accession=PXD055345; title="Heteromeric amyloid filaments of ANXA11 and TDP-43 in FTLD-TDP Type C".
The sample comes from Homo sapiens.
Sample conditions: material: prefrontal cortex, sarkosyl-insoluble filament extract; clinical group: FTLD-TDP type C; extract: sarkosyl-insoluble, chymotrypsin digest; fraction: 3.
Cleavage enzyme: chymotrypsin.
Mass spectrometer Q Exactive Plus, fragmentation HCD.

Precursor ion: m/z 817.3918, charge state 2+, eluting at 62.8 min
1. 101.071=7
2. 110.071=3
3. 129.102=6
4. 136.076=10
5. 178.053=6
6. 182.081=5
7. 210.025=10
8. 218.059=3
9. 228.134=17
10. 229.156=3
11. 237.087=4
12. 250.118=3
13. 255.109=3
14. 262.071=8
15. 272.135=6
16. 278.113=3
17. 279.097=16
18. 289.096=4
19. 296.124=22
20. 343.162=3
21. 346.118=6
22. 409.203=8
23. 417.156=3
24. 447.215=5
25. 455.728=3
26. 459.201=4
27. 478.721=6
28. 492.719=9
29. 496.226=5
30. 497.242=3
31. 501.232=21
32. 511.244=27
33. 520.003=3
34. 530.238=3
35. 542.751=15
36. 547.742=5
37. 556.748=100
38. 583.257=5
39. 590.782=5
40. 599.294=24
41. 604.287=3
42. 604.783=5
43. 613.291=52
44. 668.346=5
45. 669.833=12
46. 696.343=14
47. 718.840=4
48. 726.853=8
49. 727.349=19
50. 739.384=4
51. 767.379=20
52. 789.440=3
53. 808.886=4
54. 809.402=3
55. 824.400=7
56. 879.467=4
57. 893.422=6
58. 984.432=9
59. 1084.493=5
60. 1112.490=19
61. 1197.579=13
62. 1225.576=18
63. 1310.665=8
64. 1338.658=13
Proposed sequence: DRHSSLAGC[+57.0215]QIINY, 0.55 / DRSHSLAGC[+57.0215]QIINY, 0.40
Precursor neutral mass: 1632.769 Da
Annotated peaks, taking the likeliest candidate: b10^2 556.748 | b11^2 613.291 | y2 296.124 | b7 767.379 | b10 1112.490 | b11 1225.576 | internal-IN 228.134 | y2-17 279.097 | b6 696.343 | a11 1197.579 | b12 1338.658 | b12^2 669.833 | Imm-Y 136.076 | b9^2 492.719 | b9 984.432 | y3 409.203 | a12 1310.665 | b13^2 726.853 | b8 824.400 | Imm-Q 101.071 | internal-GC[+57.0215]Q 346.118 | b2 272.135 | b10-18^2 547.742 | y1 182.081 | a10 1084.493 | b11-17^2 604.783 | b4 496.226 | b5 583.257 | a6 668.346 | internal-C[+57.0215]Q 289.096 | internal-GC[+57.0215]QI 459.201 | a7 739.384 | Imm-H 110.071 | b11-18^2 604.287 | internal-GC[+57.0215] 218.059 | internal-AGC[+57.0215]Q 417.156 | b2-17 255.109 | y2-18 278.113